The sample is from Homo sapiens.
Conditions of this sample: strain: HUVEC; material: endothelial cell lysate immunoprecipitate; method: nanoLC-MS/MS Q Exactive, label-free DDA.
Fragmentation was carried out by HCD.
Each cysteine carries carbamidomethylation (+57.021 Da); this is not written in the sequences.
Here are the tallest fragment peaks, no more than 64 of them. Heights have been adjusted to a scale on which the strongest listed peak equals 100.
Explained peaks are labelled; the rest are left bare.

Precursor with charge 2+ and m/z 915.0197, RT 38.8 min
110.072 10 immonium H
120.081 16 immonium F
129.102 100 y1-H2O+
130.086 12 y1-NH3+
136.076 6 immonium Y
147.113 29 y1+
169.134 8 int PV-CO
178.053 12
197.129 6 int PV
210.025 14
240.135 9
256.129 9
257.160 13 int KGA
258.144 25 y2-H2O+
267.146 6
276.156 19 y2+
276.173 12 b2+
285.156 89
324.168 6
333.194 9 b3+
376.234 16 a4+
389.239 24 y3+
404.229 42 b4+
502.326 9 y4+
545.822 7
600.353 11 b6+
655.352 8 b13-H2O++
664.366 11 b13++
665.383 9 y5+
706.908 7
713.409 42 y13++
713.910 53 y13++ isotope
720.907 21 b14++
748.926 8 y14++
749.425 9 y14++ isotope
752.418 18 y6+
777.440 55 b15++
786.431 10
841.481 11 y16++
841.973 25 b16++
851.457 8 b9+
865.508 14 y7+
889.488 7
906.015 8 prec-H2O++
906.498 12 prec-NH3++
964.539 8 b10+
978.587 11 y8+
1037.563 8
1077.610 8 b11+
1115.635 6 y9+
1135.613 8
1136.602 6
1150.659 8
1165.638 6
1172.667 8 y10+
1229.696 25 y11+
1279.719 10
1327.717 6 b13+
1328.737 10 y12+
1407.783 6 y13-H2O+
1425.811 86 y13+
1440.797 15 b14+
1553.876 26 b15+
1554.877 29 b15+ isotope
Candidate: FKGAPVGGHILSYLLEK
Chance of being right: 99%
Molecular formula: C87H137N21O22; Calculated monoisotopic mass: 1828.0247 Da; From protein: Unconventional myosin-Ic (MYO1C, O00159); Position in protein: 208-224; Taxon: Homo sapiens